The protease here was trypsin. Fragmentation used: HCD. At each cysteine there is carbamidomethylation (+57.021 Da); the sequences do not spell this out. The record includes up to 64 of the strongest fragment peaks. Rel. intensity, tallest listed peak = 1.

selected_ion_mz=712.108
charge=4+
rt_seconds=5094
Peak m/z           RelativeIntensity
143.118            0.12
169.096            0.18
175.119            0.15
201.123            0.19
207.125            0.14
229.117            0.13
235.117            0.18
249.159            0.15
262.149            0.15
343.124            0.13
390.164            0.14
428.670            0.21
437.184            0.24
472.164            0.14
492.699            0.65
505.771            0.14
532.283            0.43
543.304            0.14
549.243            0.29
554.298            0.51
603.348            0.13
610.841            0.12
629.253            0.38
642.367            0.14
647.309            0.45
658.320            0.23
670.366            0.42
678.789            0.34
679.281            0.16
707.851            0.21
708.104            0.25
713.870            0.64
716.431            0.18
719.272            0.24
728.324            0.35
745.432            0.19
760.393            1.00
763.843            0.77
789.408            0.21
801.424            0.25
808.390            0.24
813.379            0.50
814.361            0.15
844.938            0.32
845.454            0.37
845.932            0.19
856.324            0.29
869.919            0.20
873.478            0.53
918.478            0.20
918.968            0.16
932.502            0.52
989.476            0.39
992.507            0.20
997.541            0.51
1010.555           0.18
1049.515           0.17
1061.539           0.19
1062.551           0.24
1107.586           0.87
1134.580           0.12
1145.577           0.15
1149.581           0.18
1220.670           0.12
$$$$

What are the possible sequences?
(+43.01)-RTCEEHQLCVVAVLPHILDTGAAGR
Posterior probability: 0.99

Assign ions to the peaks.
175.12: y1, 532.28: y6, 647.31: y7, 760.39: y8, 873.48: y9, 505.77: y10++, 1107.59: y11, 554.30: y11++, 1220.67: y12, 610.84: y12++, 745.43: y15++, 719.27: b5, 428.67: b6++, 492.70: b7++, 549.24: b8++, 629.25: b9++, 678.79: b10++, 728.32: b11++, 763.84: b12++, 813.38: b13++, 869.92: b14++, 658.32: b16+++, 707.85: prec-NH3++++, 201.12: internal LD-CO, 207.13: internal PH-CO, 229.12: internal LD, 235.12: internal PH, 708.10: prec-NH3++++ 13C

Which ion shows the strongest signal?
mz=760.393; ion=y8; description=the last 8 residues (LDTGAAGR), charge 1+